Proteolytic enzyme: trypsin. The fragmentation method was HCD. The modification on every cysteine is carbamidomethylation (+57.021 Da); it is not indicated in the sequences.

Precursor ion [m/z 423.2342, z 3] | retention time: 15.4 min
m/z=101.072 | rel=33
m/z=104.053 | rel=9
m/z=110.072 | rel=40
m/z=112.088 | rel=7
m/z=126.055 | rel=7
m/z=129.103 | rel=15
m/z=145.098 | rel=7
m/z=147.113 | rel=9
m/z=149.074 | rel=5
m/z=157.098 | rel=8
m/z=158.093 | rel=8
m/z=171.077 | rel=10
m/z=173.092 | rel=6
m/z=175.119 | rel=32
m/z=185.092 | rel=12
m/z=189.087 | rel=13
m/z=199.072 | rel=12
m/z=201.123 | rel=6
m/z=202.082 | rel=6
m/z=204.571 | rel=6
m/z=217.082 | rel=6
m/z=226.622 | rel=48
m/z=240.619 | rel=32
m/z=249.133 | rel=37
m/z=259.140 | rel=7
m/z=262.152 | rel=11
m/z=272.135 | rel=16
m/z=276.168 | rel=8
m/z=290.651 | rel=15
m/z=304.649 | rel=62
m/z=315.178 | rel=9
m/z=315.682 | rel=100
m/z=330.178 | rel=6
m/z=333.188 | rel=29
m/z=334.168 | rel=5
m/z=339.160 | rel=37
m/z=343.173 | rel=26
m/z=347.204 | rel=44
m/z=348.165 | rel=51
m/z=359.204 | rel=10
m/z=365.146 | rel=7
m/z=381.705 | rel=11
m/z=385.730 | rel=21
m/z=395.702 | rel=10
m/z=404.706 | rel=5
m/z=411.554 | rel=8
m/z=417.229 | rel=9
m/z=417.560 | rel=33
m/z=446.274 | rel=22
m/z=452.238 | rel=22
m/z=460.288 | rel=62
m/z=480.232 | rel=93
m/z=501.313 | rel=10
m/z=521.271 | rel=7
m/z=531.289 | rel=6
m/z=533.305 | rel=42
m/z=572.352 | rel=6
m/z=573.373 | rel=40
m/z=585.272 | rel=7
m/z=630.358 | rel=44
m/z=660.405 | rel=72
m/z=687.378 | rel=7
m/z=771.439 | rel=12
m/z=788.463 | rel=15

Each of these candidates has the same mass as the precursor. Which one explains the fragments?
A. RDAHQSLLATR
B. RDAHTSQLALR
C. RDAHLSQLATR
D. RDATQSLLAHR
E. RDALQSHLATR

Candidate A. A count of matched b and y ions gives 14 for A, 6 for B, 10 for C, 3 for D and 7 for E.

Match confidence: 0.99
Annotated peaks: 480.232 = b4, 660.405 = y6, 460.288 = y4, 304.649 = b5(2+), 348.165 = b6(2+), 347.204 = y3, 110.072 = imm(H), 573.373 = y5, 339.160 = b6-H2O(2+), 417.560 = p-NH3(3+), 101.072 = imm(Q), 175.119 = y1, 240.619 = b4(2+), 343.173 = b3, 452.238 = a4, 385.730 = y7-H2O(2+), 272.135 = b2, 788.463 = y7, 771.439 = y7-NH3, 395.702 = b7-H2O(2+), 315.178 = a3, 417.229 = p-H2O(3+), 276.168 = y2, 158.093 = y1-NH3, 259.140 = y2-NH3, 145.098 = internal AT-CO, 112.088 = imm(R-NH3), 173.092 = internal AT, 330.178 = y3-NH3, 201.123 = internal SL, 404.706 = b7(2+)